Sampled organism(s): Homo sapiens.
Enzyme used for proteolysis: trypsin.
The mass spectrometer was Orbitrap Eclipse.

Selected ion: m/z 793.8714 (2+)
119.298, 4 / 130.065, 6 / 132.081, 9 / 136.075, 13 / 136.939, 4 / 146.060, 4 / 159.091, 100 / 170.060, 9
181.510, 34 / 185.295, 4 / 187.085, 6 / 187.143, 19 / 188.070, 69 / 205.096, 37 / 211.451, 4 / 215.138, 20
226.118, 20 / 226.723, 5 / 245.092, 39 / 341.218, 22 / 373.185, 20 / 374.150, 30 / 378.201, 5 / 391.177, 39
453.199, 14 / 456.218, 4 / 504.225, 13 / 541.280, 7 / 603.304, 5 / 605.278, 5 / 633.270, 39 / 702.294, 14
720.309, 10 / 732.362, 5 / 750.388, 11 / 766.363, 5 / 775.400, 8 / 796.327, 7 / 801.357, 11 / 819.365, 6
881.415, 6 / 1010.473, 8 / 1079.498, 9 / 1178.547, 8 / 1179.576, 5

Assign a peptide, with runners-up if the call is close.
TLYPQFMESVWW (99%)

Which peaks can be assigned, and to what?
imm Y at 136.075, imm W at 159.091, y1-H2O at 187.085, a2 at 187.143, y1 at 205.096, b2 at 215.138, int. PQ at 226.118, int. PQF at 373.185, b3 at 378.201, y2 at 391.177, int. PQFM at 504.225, b5 at 603.304, int. PQFME at 633.270, b6-H2O at 732.362, b6 at 750.388, y6-H2O at 819.365, b7 at 881.415, b8 at 1010.473, b9-H2O at 1079.498, b10-H2O at 1178.547

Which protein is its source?
Isoleucine--tRNA ligase, cytoplasmic (IARS1, P41252), residues 150 to 161.

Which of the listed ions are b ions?
b2, b3, b5, b6, b7 and b8.